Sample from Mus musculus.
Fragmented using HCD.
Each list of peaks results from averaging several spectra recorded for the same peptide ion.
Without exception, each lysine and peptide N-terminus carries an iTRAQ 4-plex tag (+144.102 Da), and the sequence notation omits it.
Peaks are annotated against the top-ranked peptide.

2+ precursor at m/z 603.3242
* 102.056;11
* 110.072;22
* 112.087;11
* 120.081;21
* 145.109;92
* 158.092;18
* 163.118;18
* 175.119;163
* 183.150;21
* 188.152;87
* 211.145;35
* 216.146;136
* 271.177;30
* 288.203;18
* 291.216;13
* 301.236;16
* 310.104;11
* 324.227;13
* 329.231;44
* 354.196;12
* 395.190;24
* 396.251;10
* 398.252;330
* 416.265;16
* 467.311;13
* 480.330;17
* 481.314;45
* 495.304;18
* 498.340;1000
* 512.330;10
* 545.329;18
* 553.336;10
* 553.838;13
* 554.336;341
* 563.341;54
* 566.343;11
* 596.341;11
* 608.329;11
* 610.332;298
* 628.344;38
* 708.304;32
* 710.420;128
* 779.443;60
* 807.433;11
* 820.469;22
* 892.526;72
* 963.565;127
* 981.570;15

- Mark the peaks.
  175.119 y1 +R
288.203 y2 +L
498.340 y4 +PL
710.420 y6 +PD
216.146 b1 +A
329.231 b2 +L
708.304 b5 +S[Phospho]PD
158.092 y1-NH3
271.177 y2-NH3
480.330 y4-H2O
481.314 y4-NH3
596.341 y5-NH3
779.443 y7-H3PO4
892.526 y8-H3PO4
398.252 b3-H3PO4
495.304 b4-H3PO4
610.332 b5-H3PO4
820.469 b7-H3PO4
188.152 a1
301.236 a2
554.336 parent-H3PO4++
183.150 internal PL-CO
211.145 internal PL
324.227 internal PLL
112.087 Imm-R-NH3
145.109 intact tag

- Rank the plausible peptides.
  1) ALS[Phospho]PDPLLR (0.99)

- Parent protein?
  Pro-interleukin-16 (Il16, O54824), residues 928 to 936.

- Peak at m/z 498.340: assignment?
  Ion y4 is the peak at m/z 498.340: the last 4 residues (PLLR), charge 1+.

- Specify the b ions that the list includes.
  b1, b2 and b5.

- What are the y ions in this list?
  y1, y2, y4 and y6.